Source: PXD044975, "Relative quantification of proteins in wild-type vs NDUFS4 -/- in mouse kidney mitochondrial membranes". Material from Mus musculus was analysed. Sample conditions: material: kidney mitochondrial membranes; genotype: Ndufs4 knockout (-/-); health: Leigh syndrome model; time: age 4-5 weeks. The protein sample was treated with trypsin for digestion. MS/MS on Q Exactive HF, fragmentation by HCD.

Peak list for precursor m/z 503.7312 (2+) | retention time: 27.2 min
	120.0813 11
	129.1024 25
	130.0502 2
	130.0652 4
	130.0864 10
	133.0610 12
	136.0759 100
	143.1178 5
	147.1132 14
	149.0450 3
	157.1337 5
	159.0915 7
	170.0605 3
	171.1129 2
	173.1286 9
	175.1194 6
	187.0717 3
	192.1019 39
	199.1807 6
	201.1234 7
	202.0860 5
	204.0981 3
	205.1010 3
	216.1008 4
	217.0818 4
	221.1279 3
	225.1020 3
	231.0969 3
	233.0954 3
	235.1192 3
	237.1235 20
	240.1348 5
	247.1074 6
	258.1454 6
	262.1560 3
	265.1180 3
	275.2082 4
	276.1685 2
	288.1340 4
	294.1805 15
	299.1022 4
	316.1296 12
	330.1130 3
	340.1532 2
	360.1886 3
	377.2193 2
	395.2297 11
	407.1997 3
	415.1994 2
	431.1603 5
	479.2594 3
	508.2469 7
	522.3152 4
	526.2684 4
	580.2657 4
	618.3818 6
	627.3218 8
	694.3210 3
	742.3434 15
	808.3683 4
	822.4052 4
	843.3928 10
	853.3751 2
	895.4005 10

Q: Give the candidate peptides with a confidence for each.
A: YTDTMTFK
Reliability: 0.99

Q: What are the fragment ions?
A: imm Y = 136.0759, y(1)-H2O = 129.1024, a(2) = 237.1235, y(6) = 742.3434, y(2) = 294.1805, y(1) = 147.1132, imm F = 120.0813, y(3) = 395.2297, y(1)-NH3 = 130.0864, y(7) = 843.3928, y(5) = 627.3218, b(2)-H2O = 247.1074, y(4) = 526.2684, TD internal = 217.0818, b(2) = 265.1180, TM internal = 233.0954, TM-CO internal = 205.1010, y(2)-H2O = 276.1685, y(3)-H2O = 377.2193